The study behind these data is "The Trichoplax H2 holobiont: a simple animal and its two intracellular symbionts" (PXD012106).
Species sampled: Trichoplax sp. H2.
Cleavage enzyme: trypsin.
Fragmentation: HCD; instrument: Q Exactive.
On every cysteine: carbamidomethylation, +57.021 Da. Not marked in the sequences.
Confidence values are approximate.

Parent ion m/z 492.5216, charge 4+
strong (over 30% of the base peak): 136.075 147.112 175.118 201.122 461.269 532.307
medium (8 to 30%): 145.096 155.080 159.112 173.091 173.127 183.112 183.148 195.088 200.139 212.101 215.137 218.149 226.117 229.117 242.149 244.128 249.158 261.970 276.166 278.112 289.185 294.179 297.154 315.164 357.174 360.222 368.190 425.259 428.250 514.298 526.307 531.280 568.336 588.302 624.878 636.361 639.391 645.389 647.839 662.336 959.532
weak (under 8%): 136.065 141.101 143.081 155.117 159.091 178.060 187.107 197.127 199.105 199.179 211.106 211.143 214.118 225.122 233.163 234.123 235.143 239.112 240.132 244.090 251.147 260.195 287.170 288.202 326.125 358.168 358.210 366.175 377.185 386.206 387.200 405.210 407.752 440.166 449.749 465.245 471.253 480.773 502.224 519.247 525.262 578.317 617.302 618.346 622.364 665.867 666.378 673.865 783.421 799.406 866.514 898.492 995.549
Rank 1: AKDINKEVYNFLATAAAK
Confidence: 0.99
Modifications: none
Precursor error: +2.5 ppm
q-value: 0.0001
From protein: Aconitate hydratase, mitochondrial (TRIADDRAFT_35443, B3RMW1)
Protein positions: 110-127
Precursor neutral mass: 1966.057 Da
Annotated peaks: [(147.112, "y1"), (218.149, "y2"), (289.185, "y3"), (145.096, "y3²⁺"), (360.222, "y4"), (461.269, "y5"), (532.307, "y6"), (645.389, "y7"), (200.139, "b2"), (315.164, "b3"), (428.250, "b4"), (898.492, "b8"), (449.749, "b8²⁺"), (531.280, "b9²⁺"), (588.302, "b10²⁺"), (201.122, "y2-NH3"), (514.298, "y6-H2O"), (183.112, "b2-NH3"), (297.154, "b3-H2O"), (525.262, "b5-NH3"), (287.170, "a3"), (143.081, "internal-AA"), (155.080, "internal-AT-H2O"), (173.091, "internal-AT"), (214.118, "internal-AAA"), (229.117, "internal-DI"), (244.128, "internal-KD"), (278.112, "internal-YN"), (471.253, "internal-KDIN"), (136.075, "Imm-Y")]